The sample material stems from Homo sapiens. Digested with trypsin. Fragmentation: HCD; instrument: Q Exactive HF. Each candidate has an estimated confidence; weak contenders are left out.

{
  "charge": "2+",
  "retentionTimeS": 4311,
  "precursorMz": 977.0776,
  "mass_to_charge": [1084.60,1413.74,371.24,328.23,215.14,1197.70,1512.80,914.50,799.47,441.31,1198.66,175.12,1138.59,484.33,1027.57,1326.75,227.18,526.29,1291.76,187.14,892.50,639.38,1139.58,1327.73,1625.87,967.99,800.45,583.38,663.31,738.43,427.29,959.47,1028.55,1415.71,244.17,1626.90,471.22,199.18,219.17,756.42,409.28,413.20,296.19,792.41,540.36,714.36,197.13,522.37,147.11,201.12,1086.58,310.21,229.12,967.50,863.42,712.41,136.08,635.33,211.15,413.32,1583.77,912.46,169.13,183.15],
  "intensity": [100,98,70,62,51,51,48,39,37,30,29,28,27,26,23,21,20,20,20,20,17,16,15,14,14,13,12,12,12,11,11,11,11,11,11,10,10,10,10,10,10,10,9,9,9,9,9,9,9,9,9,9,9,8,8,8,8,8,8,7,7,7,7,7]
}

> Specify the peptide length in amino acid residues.
Its length is 18 residues.

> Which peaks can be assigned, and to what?
175.12: y1+ | 183.15: LP-CO internal | 187.14: a2+ | 197.13: b2-H2O+ | 199.18: LL-CO internal | 201.12: LD-CO internal | 211.15: LP internal | 215.14: b2+ | 227.18: LL internal | 229.12: LD internal | 310.21: b3-H2O+ | 328.23: b3+ | 371.24: y3+ | 409.28: VLPV internal | 413.32: a4+ | 441.31: b4+ | 484.33: y4+ | 522.37: b5-H2O+ | 799.47: y7+ | 914.50: y8+ | 1027.57: y9+ | 1084.60: y10+ | 1197.70: y11+ | 1326.75: y12+

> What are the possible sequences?
TLLLVSELGLDSEVLPVR [99%]